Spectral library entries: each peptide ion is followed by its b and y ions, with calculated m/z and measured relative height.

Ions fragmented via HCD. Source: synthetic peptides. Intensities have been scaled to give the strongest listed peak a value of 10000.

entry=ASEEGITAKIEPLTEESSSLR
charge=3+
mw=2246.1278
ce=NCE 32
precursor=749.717
#mass, height, Annotation
159.076, 2318, b2
175.119, 4167, y1
474.183, 1757, b5
549.299, 4775, y5
559.788, 1464, y10^2+
678.342, 6650, y6
744.899, 1603, y13^2+
807.384, 4688, y7
830.941, 2195, y15^2+
908.432, 9570, y8
915.994, 1788, y17^2+
980.515, 1212, y18^2+
1021.516, 1326, y9
1118.569, 10000, y10
1129.573, 2717, b11
1247.611, 3081, y11
1360.695, 3574, y12

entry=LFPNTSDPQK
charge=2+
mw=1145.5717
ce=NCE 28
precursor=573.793
#mass, height, Annotation
147.113, 177, y1
261.160, 1073, b2
275.171, 32, y2
358.213, 13, b3
372.224, 2091, y3
395.190, 14, y7^2+
443.717, 10000, y8^2+
487.251, 83, y4
517.251, 566, y9^2+
675.331, 612, y6
775.362, 20, b7
789.374, 543, y7
886.427, 4270, y8
1000.473, 14, b9
1033.495, 55, y9

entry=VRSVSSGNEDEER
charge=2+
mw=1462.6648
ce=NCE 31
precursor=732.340
#mass, height, Annotation
175.119, 6875, y1
256.177, 2034, b2
304.162, 10000, y2
343.209, 690, b3
433.204, 9648, y3
442.277, 588, b4
516.241, 324, b10^2+
529.309, 687, b5
548.231, 2286, y4
616.341, 699, b6
673.363, 515, b7
677.274, 391, y5
682.805, 548, y12^2+
787.406, 988, b8
848.338, 1388, y7
916.448, 2291, b9
935.370, 1620, y8
1022.402, 3469, y9
1031.475, 9502, b10
1121.471, 1031, y10
1160.518, 5762, b11
1208.503, 5161, y11
1289.560, 3501, b12

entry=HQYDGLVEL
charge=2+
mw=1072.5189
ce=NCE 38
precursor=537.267
#mass, height, Annotation
132.102, 5723, y1
261.145, 562, y2
266.125, 5576, b2
272.611, 93, b4^2+
301.122, 131, b5^2+
429.188, 1129, b3
544.215, 1407, b4
601.237, 5386, b5
714.321, 10000, b6
813.389, 2229, b7
942.432, 393, b8

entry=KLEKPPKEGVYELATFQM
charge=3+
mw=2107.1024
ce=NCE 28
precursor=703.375
#mass, height, Annotation
150.058, 6509, y1
242.186, 5313, b2
278.117, 4427, y2
371.229, 1582, b3
425.185, 1961, y3
499.324, 4006, b4
635.364, 911, b11^2+
699.885, 2704, b12^2+
756.427, 3235, b13^2+
791.946, 7586, b14^2+
842.469, 10000, b15^2+
916.004, 5122, b16^2+
933.969, 4935, y16^2+
980.033, 2516, b17^2+
990.511, 2590, y17^2+

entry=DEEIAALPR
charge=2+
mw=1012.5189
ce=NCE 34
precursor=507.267
#mass, height, Annotation
175.119, 2238, y1
245.077, 7803, b2
264.169, 140, y5^2+
272.172, 2472, y2
320.711, 49, y6^2+
374.119, 5396, b3
385.256, 1631, y3
456.293, 4128, y4
487.203, 418, b4
527.330, 10000, y5
558.241, 141, b5
640.414, 3494, y6
769.457, 1858, y7

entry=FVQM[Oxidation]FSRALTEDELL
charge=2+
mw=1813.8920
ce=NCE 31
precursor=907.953
#mass, height, Annotation
132.102, 2291, y1
245.186, 8457, y2
247.144, 6299, b2
374.229, 385, y3
375.203, 6133, b3
456.723, 952, b7^2+
492.242, 3391, b8^2+
522.238, 2927, b4
548.784, 1575, b9^2+
599.308, 3162, b10^2+
618.298, 328, y5
663.829, 1181, b11^2+
669.307, 944, b5
719.346, 906, y6
721.343, 6064, b12^2+
785.864, 1703, b13^2+
834.419, 924, y14^2+
912.440, 2839, b7
983.477, 3628, b8
1059.568, 826, y9
1096.561, 10000, b9
1146.600, 1599, y10
1197.609, 4666, b10
1293.668, 1350, y11
1326.651, 2517, b11
1440.704, 885, y12
1441.678, 3259, b12
1570.721, 3833, b13

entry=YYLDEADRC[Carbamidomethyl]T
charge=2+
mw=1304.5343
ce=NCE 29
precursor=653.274
#mass, height, Annotation
120.066, 224, y1
280.096, 504, y2
327.134, 9946, b2
376.156, 39, y6^2+
433.669, 42, y7^2+
436.197, 1621, y3
440.218, 586, b3
490.211, 427, y8^2+
513.730, 15, b8^2+
551.224, 1470, y4
555.245, 493, b4
571.743, 283, y9^2+
593.745, 37, b9^2+
622.261, 2908, y5
684.288, 113, b5
751.304, 3352, y6
755.325, 21, b6
866.331, 7300, y7
979.415, 10000, y8
1026.453, 170, b8
1142.478, 1368, y9
1186.483, 58, b9

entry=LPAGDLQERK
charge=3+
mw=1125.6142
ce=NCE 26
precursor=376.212
#mass, height, Annotation
147.113, 190, y1
152.111, 413, y2^2+
211.144, 293, b2
280.661, 103, y4^2+
303.214, 738, y2
337.203, 1964, y5^2+
394.717, 414, y6^2+
423.227, 2467, y7^2+
432.257, 1225, y3
454.230, 578, b5
458.746, 7085, y8^2+
507.272, 10000, y9^2+
560.315, 1378, y4
673.399, 1174, y5
845.448, 2475, y7
916.485, 2009, y8
1013.537, 33, y9

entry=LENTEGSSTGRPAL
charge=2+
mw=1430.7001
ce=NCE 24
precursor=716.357
#mass, height, Annotation
203.139, 37, y2
243.134, 3345, b2
300.192, 3608, y3
357.177, 1768, b3
456.293, 481, y4
458.225, 1703, b4
487.749, 150, y10^2+
513.314, 2336, y5
538.273, 185, y11^2+
566.765, 338, b11^2+
587.267, 2096, b5
595.294, 2085, y12^2+
614.362, 1910, y6
615.291, 120, b12^2+
644.289, 340, b6
650.810, 1387, b13^2+
659.815, 542, y13^2+
701.394, 3250, y7
731.321, 411, b7
788.426, 2164, y8
818.353, 178, b8
845.448, 10000, y9
919.400, 129, b9
974.490, 4119, y10
976.422, 56, b10
1075.538, 2056, y11
1132.523, 2488, b11
1189.581, 2524, y12
1300.613, 58, b13
1318.623, 147, y13

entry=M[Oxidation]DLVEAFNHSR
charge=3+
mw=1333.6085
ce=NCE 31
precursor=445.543
#mass, height, Annotation
175.119, 2656, y1
200.109, 2415, y3^2+
257.130, 1159, y4^2+
262.151, 5205, y2
263.070, 4736, b2
330.664, 2913, y5^2+
366.183, 5547, y6^2+
376.154, 3616, b3
399.210, 6543, y3
430.704, 5566, y7^2+
475.222, 352, b4
480.238, 5400, y8^2+
513.253, 10000, y4
536.780, 700, y9^2+
594.294, 695, y10^2+
660.321, 7246, y5
731.358, 9580, y6
860.401, 9106, y7
959.469, 1908, y8

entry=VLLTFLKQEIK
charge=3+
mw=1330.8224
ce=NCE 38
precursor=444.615
#mass, height, Annotation
147.113, 10000, y1
213.160, 3447, b2
260.197, 6396, y2
379.742, 906, y6^2+
389.239, 1115, y3
453.276, 3430, y7^2+
503.800, 2993, y8^2+
517.298, 4941, y4
560.342, 1975, y9^2+
645.393, 8032, y5
758.477, 7368, y6
905.545, 4612, y7
1006.593, 4233, y8
1119.677, 690, y9